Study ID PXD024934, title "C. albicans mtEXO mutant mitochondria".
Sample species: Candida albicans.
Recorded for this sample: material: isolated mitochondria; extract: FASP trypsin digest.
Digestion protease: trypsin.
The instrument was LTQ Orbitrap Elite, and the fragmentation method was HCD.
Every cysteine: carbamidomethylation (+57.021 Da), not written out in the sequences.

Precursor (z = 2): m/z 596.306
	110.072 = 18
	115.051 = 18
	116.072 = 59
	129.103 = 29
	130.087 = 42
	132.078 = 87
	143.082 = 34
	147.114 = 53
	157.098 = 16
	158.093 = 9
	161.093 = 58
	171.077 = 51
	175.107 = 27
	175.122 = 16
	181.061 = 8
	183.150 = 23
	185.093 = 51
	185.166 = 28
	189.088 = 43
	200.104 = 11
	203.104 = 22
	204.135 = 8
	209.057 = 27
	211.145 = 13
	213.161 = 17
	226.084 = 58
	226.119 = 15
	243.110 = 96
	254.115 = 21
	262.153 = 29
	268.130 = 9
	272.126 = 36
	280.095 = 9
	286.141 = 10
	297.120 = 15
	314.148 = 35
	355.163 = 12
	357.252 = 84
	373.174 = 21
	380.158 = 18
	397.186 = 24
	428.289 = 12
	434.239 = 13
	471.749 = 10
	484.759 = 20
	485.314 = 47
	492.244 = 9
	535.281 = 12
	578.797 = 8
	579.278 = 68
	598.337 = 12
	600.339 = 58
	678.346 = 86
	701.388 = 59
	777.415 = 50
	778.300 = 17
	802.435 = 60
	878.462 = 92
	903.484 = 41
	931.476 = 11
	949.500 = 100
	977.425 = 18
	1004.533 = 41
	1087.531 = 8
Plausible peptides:
1. NQATVVSTESR, secure
Calculated mass: 1190.5891 Da
Backbone bonds with an ion: 8 of 10
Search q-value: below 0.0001
Order taken from the database: N1-Q2, T8-E9
Explained peaks: y_1-17 at 158.09, y_1 at 175.12, b_2-17 at 226.08, b_2 at 243.11, y_2 at 262.15, b_3-17 at 297.12, b_3 at 314.15, b_4-18 at 397.19, y_4 at 492.24, y_5 at 579.28, y_6 at 678.35, y_7 at 777.42, y_8 at 878.46, y_9 at 949.50